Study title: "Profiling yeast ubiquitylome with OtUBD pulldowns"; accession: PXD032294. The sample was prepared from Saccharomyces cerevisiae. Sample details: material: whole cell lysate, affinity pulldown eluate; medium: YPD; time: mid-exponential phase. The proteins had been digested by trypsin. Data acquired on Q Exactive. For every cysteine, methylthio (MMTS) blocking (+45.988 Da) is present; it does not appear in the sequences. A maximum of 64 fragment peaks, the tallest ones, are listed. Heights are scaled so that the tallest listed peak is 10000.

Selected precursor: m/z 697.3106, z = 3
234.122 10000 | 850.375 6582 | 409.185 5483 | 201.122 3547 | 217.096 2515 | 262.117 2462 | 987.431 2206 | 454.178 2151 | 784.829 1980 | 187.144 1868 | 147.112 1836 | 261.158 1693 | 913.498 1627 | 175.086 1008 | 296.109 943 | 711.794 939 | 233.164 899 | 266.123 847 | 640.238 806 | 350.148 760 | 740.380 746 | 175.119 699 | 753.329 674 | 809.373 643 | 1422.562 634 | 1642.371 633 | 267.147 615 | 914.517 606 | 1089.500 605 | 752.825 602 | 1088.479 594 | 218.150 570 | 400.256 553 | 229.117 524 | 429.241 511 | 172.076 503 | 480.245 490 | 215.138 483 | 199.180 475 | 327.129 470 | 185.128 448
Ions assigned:
147.112,y1 +K
296.109,y2 +C
454.178,y4 +AS
640.238,y6 +AD
753.329,y7 +I
850.375,y8 +P
987.431,y9 +H
1088.479,y10 +T
784.829,y14 2+
262.117,b2 +NF
409.185,b3 +F
752.825,y14-CH4SO 2+
234.122,a2
185.128,IA internal
233.164,FL-CO internal
261.158,FL internal
Proposed peptide: NFFLFDM[Oxidation]ATHPIADASCK (0.99)
Modified residues: oxidation on M7 | Matched intensity: 63% | Taxon: Saccharomyces cerevisiae | Observed mass: 2088.910 Da